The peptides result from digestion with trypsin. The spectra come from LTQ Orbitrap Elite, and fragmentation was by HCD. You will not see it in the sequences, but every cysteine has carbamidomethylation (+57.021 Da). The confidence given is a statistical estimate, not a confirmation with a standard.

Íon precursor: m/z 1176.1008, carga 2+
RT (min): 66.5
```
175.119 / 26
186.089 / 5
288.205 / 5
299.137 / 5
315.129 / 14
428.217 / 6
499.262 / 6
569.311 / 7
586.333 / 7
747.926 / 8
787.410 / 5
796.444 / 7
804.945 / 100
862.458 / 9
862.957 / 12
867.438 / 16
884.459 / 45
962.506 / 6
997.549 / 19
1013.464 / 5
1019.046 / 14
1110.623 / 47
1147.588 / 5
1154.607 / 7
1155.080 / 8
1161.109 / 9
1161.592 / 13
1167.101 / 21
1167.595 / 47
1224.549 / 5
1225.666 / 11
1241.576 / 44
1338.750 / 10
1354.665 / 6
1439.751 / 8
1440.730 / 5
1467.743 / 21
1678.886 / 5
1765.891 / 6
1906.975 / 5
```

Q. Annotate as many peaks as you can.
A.
- y1+, 175.12
- y2+, 288.21
- y5+, 586.33
- y8+, 787.41
- y9+, 884.46
- y10+, 997.55
- y11+, 1110.62
- y12+, 1225.67
- y13+, 1338.75
- y14++, 747.93
- y15++, 804.95
- y16++, 862.46
- y18++, 962.51
- y19++, 1019.05
- b2+, 186.09
- b3+, 315.13
- b4+, 428.22
- b9+, 1013.46
- b11+, 1241.58
- b12+, 1354.67
- b13+, 1467.74
- b17+, 1765.89
- y5-NH3+, 569.31
- y9-NH3+, 867.44
- y15-NH3++, 796.44
- y18-NH3+, 1906.98
- b11-NH3+, 1224.55
- a13+, 1439.75
- parent-H2O++, 1167.10
- parent-NH3++, 1167.60
- internal SPN, 299.14
- internal DNRL, 499.26
- y16++ M+1, 862.96

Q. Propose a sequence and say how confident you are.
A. ANELAEDNRLDILPGGSPNSLR (prob. 0.99)

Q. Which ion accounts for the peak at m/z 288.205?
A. The peak at m/z 288.205 comes from y2+, that is, the last 2 residues (LR), charge 1+.